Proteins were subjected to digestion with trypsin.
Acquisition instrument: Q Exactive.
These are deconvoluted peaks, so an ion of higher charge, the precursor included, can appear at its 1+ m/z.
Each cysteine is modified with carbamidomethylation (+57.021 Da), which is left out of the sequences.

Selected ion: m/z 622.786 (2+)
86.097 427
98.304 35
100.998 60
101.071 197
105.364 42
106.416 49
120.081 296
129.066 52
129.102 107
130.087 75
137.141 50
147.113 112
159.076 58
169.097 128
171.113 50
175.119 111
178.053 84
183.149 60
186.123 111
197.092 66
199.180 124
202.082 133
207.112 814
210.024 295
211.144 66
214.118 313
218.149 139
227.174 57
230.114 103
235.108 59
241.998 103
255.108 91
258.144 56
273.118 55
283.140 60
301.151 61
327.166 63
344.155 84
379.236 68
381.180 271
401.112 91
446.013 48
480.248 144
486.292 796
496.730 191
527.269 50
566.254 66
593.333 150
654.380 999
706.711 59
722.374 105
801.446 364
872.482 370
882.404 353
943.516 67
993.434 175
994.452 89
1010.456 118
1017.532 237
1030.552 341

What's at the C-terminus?
K, that is, lysine.

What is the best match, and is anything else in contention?
SFQCELVM[+31.9898]AK
Match probability: 90%
Close rivals: nothing close

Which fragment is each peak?
imm(L/I) = 86.097, imm(Q) = 101.071, imm(F) = 120.081, y1-H2O+ = 129.102, y1-NH3+ = 130.087, y1+ = 147.113, a2+ = 207.112, y2+ = 218.149, b2+ = 235.108, y3+ = 381.180, y4+ = 480.248, y8-H2O++ = 496.730, y5+ = 593.333, y6+ = 722.374, y7+ = 882.404, y8-NH3+ = 993.434, y8+ = 1010.456

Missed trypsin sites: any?
None were missed.